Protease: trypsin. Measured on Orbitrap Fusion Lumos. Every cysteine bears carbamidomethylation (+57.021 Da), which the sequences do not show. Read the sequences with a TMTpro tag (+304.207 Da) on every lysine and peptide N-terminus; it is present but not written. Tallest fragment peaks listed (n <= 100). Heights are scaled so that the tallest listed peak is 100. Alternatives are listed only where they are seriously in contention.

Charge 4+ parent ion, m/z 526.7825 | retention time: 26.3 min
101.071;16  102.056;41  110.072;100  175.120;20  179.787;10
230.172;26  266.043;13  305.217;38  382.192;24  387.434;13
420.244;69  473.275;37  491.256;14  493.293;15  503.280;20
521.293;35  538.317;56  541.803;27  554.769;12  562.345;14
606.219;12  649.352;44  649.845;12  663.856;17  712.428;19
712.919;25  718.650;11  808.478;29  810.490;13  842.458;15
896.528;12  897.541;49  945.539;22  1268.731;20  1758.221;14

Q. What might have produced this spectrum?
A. DTQEPFHHDKEL
Probability: 99%
Close rivals: none in contention

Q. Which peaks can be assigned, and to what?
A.
- 110.07: imm. H
- 420.24: b1
- 649.35: b3
- 102.06: imm. E
- 305.22: whole tag
- 473.28: y5++
- 521.29: b2
- 808.48: y4
- 541.80: y6++
- 382.19: internal PFH
- 945.54: y5
- 503.28: b2-H2O
- 101.07: imm. Q
- 493.29: a2

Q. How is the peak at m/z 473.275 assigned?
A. At m/z 473.275 the ion is y5++, which denotes the last 5 residues (HDKEL), charge 2+.

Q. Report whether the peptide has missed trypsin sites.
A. 1: after K10.

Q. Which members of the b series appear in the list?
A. b1, b2 and b3.